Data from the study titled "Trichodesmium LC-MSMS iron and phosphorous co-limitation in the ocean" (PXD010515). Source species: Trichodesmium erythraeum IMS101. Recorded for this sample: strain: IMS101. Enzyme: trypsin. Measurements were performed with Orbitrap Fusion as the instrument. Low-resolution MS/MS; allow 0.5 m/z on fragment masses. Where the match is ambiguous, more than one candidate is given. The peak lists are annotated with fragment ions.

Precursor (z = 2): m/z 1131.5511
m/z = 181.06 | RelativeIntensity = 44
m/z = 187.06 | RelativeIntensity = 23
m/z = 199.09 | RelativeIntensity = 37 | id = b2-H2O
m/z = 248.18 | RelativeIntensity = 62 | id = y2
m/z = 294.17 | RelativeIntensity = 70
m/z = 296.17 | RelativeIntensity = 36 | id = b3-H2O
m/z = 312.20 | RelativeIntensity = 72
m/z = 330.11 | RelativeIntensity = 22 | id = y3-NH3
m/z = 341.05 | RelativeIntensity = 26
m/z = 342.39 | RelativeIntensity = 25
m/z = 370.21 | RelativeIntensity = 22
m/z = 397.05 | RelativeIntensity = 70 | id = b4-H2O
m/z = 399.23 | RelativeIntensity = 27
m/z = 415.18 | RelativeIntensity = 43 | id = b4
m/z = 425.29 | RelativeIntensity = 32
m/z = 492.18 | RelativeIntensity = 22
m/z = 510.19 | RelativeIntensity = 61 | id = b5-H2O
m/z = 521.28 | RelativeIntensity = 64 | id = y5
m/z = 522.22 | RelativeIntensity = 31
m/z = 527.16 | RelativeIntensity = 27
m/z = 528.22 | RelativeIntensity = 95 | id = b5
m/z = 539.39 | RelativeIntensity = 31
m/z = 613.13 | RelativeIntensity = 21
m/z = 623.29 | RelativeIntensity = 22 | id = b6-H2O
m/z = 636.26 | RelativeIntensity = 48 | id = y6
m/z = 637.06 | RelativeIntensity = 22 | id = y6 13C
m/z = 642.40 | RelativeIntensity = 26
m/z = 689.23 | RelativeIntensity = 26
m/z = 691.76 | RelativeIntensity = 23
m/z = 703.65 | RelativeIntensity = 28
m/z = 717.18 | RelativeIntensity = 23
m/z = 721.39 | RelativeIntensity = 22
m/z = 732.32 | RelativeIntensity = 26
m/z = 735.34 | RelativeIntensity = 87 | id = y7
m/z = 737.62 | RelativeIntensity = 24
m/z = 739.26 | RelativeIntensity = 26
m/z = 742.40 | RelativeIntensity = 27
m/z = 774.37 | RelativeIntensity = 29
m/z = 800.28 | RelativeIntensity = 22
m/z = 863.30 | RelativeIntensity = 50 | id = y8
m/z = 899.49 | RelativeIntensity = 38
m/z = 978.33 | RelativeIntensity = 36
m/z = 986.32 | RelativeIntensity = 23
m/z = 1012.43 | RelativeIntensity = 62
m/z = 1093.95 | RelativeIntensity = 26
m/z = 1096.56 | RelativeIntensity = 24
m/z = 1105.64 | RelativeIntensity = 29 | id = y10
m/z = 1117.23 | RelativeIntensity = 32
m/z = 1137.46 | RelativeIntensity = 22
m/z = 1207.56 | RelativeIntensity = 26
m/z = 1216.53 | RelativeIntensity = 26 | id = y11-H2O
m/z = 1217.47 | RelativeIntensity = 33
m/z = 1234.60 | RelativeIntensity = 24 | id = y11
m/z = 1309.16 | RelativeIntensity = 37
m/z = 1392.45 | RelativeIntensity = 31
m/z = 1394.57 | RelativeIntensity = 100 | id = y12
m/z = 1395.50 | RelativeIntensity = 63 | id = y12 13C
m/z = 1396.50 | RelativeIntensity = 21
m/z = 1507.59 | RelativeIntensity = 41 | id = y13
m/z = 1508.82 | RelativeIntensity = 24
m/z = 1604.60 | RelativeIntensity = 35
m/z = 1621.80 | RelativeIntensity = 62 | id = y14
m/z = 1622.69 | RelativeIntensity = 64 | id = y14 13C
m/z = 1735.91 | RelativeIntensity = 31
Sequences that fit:
* TDPTLINLC(cam)EQNQVDSSVTK (99%)
Modified residues: carbamidomethylation on C9; Monoisotopic mass: 2261.0845 Da; Error: +1.4 ppm; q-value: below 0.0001; Species: Trichodesmium erythraeum; Neutral mass: 2261.088 Da